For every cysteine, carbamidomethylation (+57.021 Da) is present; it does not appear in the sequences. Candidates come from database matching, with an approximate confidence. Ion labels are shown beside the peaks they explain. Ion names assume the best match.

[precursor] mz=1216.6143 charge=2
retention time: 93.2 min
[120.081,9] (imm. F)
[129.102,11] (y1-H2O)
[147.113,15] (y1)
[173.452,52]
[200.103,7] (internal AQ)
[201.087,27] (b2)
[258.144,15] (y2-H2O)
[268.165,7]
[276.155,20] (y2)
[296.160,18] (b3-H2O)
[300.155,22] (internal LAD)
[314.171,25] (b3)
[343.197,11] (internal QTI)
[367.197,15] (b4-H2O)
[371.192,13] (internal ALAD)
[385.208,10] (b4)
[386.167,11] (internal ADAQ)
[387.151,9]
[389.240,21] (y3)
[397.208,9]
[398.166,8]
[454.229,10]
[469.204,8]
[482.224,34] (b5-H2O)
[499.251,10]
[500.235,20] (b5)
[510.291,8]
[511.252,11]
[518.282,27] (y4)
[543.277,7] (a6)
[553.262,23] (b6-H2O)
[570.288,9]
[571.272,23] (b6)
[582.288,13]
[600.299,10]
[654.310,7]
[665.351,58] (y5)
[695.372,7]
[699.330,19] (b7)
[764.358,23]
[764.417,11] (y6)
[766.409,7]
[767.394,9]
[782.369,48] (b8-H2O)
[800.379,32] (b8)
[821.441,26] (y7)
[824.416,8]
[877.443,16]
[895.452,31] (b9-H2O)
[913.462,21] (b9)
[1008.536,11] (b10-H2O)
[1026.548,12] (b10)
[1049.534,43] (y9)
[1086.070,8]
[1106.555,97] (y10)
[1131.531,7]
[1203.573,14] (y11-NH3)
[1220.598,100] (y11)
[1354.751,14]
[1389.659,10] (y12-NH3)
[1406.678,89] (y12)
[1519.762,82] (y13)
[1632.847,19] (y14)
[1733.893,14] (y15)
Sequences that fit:
- EALADAQTILWNGPMGVFELEK (prob. 0.99)
Chemical formula: C110H170N26O34S | Theoretical neutral mass: 2431.2093 Da | Precursor error: +1.9 ppm | Bond coverage: 19 of 21 | From protein: Phosphoglycerate kinase (pgk, A0AA86DXC1) | Position in protein: 308-329 | Organism: Sulfurospirillum multivorans | Precursor neutral mass: 2431.214 Da | Order not fixed by the main ion series: E1-A2, P14-M15

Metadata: Species listed for the study: Sulfurospirillum multivorans and Sulfurospirillum cavolei NBRC 109482. Proteomics of Sulfurospirillum multivorans and Sulfurospirillum cavolei to study fermentative hydrogen production. Cells were grown on pyruvate alone (fermentation) or pyruvate with fumarate as electron acceptor (respiration), and their proteomes were compared to identify the hydrogenase and enzymes involved in fermentation. Digestion enzyme: trypsin. Mass spectrometer: Orbitrap Fusion. Fragmentation method: HCD.